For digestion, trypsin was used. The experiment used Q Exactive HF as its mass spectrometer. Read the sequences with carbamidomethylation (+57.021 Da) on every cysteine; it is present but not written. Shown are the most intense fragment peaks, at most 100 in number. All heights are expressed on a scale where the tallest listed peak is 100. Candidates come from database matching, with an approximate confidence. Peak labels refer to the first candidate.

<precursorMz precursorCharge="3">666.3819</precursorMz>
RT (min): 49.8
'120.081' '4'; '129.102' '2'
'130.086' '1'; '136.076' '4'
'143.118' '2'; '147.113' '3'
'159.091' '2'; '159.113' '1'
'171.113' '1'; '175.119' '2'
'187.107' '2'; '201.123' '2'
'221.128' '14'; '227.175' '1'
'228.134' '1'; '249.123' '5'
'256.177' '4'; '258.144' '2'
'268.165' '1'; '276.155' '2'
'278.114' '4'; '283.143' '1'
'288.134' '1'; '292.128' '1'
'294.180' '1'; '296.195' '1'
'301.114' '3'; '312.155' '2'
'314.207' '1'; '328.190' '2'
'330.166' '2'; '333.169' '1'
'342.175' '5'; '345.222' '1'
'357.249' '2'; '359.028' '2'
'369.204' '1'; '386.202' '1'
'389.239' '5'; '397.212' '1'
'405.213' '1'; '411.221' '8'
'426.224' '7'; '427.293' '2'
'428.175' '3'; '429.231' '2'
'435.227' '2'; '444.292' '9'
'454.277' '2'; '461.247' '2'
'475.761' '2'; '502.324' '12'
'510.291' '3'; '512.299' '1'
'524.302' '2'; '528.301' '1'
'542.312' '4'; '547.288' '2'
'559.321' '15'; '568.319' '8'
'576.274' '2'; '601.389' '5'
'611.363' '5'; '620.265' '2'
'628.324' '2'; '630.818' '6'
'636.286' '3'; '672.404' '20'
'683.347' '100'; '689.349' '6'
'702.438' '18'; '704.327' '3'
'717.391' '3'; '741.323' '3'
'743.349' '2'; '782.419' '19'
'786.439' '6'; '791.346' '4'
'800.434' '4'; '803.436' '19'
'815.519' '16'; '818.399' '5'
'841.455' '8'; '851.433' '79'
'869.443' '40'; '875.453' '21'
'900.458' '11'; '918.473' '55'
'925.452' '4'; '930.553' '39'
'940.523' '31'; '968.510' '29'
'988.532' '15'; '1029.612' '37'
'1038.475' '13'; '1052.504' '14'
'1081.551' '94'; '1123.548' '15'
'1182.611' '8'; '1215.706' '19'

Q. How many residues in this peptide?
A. The peptide has 18 residues.

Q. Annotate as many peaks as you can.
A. y1 +K (147.113), y2 +E (276.155), y3 +L (389.239), y4 +L (502.324), y5 +V (601.389), y6 +T (702.438), y7 +L (815.519), y8 +D (930.553), y9 +V (1029.612), y11 +SV (1215.706), b2 +RV (256.177), b4 +PT (454.277), b5 +N (568.319), b6 +D (683.347), b6^2 (342.175), b7 +V (782.419), b8 +S (869.443), b8^2 (435.227), b9 +V (968.510), b11 +VD (1182.611), y1-H2O (129.102), y1-NH3 (130.086), y2-H2O (258.144), b2-NH3^2 (120.081), b6-H2O^2 (333.169), b8-H2O (851.433), b8-H2O^2 (426.224), b9-H2O^2 (475.761), a8 (841.455), a9 (940.523), internal VS-CO (159.113), internal VS (187.107), internal TV (201.123), internal LL (227.175), internal LTV-H2O (296.195), internal DLT-H2O (312.155), internal LTV (314.207), internal DLT (330.166), internal LTVL (427.293), internal PTND (428.175), internal VDLT (429.231)

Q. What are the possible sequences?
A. RVPTNDVSVVDLTVLLEK
Chance of being right: 0.99

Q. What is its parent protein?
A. Glyceraldehyde-3-phosphate dehydrogenase (PPAR00522_LOCUS9514, A0A7S0V1G1, Polytomella parva), residues 262 to 279; number of other genes with the same peptide: 1.

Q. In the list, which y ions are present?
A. y1, y2, y3, y4, y5, y6, y7, y8, y9 and y11.